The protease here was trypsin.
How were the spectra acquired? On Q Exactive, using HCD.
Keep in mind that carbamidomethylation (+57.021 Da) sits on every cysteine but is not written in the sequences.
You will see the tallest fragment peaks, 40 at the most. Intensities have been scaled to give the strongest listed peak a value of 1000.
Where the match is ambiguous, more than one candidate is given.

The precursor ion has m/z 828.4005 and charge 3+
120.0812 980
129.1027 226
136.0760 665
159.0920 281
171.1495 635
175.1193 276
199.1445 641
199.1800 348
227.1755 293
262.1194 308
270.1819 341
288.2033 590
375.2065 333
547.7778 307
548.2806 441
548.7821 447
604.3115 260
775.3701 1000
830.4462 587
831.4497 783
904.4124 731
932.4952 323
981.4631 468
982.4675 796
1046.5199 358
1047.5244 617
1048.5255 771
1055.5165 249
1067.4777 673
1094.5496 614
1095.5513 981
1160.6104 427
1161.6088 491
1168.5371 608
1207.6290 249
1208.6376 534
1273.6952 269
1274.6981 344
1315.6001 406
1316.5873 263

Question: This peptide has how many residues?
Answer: The peptide is 23 residues long.

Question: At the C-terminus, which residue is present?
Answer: Arginine, written R.

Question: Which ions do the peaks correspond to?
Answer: 175.1193 -> y1+, 288.2033 -> y2+, 604.3115 -> y5+, 775.3701 -> y7+, 904.4124 -> y8+, 1067.4777 -> y9+, 1315.6001 -> y11+, 199.1445 -> b2+, 270.1819 -> b3+, 1055.5165 -> b11+, 171.1495 -> a2+, 120.0812 -> imm. F, 136.0760 -> imm. Y, 159.0920 -> imm. W

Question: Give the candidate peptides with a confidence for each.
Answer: VVAAGSPTDWALFTYEGNSNDLR
ID confidence: almost certain, 99%
Other contenders: nothing close
Likely also present: GVITHEDTQLIILDTPGLTSPMK (3+, m/z 827.10): 375.2065 -> y3+, 830.4462 -> y8+, 981.4631 -> b9+, 1046.5199 -> y10+, 1094.5496 -> b10+, 1207.6290 -> b11+